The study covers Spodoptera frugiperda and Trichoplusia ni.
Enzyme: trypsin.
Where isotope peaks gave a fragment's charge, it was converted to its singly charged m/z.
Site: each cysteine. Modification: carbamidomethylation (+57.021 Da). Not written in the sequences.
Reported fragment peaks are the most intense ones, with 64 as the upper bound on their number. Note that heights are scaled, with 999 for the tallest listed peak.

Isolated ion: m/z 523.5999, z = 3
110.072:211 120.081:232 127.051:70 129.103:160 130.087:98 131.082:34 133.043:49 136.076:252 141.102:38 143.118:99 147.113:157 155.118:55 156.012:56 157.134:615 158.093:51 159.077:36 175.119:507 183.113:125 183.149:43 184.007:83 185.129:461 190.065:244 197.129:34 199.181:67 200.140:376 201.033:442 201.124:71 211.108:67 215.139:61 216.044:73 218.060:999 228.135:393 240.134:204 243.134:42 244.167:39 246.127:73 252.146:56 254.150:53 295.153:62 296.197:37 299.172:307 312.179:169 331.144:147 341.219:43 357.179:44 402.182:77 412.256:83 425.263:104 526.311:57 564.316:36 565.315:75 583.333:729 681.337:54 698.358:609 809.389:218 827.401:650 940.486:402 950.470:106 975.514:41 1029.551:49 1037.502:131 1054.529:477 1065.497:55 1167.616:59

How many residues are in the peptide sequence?
14 residues.

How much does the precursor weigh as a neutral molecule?
Result 1567.778 Da; calc: (m/z − 1.00728) × 3.

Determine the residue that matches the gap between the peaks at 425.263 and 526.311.
The distance between the peaks is 101.048, which fits the residue mass of threonine (T), 101.048.

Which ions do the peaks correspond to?
175.119 = y1+ | 312.179 = y2+ | 425.263 = y3+ | 526.311 = y4+ | 583.333 = y5+ | 698.358 = y6+ | 827.401 = y7+ | 940.486 = y8+ | 1054.529 = y9+ | 1167.616 = y10+ | 218.060 = b2+ | 331.144 = b3+ | 402.182 = b4+ | 158.093 = y1-NH3+ | 295.153 = y2-NH3+ | 681.337 = y6-NH3+ | 809.389 = y7-H2O+ | 1037.502 = y9-NH3+ | 190.065 = a2+ | 131.082 = GT-CO internal | 157.134 = IA-CO internal | 159.077 = GT internal | 185.129 = IA internal | 197.129 = TL-H2O internal | 200.140 = IN-CO internal | 215.139 = TL internal | 228.135 = IN internal | 243.134 = LE internal | 299.172 = AIN internal | 341.219 = INL internal | 357.179 = NLE internal | 412.256 = IAIN internal | 110.072 = imm. H | 133.043 = imm. C(cam)

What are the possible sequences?
- GCIAINLEDGTLHR (prob. 99%)

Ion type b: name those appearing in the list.
b2, b3 and b4.

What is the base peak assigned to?
m/z 218.060 is assigned as b2+, that is, the first 2 residues (GC), charge 1+.

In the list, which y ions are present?
y1, y2, y3, y4, y5, y6, y7, y8, y9 and y10.

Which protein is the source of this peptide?
Succinate dehydrogenase [ubiquinone] flavoprotein subunit, mitochondrial (LOC118271964, A0A9R0D881, Spodoptera frugiperda), residues 225 to 238.